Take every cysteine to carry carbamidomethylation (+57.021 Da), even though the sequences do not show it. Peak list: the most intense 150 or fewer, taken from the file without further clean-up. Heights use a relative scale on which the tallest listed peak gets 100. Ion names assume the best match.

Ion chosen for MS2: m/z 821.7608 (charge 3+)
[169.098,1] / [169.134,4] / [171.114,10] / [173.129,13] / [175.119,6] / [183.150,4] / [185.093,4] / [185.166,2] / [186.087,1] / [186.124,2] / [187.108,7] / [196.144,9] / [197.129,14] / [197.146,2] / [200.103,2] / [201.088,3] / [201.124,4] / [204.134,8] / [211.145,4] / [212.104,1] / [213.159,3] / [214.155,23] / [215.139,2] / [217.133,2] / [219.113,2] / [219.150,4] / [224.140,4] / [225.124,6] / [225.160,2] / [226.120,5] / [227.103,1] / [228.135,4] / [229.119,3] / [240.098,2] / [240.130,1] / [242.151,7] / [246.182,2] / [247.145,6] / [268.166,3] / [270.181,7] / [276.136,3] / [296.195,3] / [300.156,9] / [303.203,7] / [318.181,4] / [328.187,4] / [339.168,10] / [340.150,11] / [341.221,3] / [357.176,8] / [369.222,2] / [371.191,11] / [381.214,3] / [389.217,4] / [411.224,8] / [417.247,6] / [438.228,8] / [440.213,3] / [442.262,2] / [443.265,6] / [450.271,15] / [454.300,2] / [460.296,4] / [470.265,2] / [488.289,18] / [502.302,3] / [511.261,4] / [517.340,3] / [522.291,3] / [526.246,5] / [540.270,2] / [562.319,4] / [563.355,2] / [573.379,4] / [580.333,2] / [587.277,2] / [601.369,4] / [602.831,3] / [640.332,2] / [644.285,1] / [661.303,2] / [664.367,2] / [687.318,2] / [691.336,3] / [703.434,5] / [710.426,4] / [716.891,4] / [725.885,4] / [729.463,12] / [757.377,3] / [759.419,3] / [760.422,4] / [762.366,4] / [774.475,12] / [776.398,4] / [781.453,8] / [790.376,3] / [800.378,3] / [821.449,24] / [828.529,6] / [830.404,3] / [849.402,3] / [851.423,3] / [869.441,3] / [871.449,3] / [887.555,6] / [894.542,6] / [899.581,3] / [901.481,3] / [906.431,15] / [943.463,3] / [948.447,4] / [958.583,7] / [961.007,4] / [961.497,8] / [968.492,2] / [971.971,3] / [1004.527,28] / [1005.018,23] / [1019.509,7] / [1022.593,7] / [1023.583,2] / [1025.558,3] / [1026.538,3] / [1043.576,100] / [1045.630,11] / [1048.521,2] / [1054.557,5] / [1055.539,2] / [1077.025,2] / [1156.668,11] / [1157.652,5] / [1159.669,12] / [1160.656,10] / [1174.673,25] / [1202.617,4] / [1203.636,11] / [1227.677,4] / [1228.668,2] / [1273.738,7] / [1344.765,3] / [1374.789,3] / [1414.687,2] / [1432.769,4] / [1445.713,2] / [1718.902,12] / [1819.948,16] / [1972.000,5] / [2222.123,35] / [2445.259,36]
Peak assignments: y2+ +VK 246.182, y3+ +G 303.203, y4+ +F 450.271, y5+ +I 563.355, y6+ +F 710.426, y7+ +A 781.453, y8+ +L 894.542, y9+ +Q 1022.593, y10+ +H 1159.669, y10++ 580.333, y12+ +CL 1432.769, y12++ 716.891, y15+ +SAQ 1718.902, y16+ +T 1819.948, y17++ +T 961.007, y18++ +S 1004.527, y20+ +DV 2222.123, b2+ +QI 242.151, b3+ +D 357.176, y16-H2O++ 901.481, b2-H2O+ 224.140, b2-NH3+ 225.124, b3-H2O+ 339.168, b3-NH3+ 340.150, b4-H2O+ 438.228, b5-NH3+ 526.246, a2+ 214.155, internal IFG 318.181, internal IDV 328.187, internal IFGV 417.247
ID: QIDVSTTSAQCLHQLAFIFGVK
Probability correct: 98%
Mods: only the fixed ones
Precursor mass error: -0.9 ppm
Intensity explained: 27%
Backbone bonds with an ion: 16 of 21
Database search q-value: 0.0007
Precursor neutral mass: 2462.261 Da
Order not shown by the fragments: Q1-I2, S8-Q10, C11-L12, V21-K22

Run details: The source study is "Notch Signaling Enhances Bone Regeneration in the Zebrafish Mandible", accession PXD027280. The specimen is from Danio rerio. Sample details: material: regenerating mandible tissue. Proteins were cut into peptides with trypsin. The data come from Q Exactive HF. Fragment peaks have been charge-reduced to 1+ wherever their charge could be determined.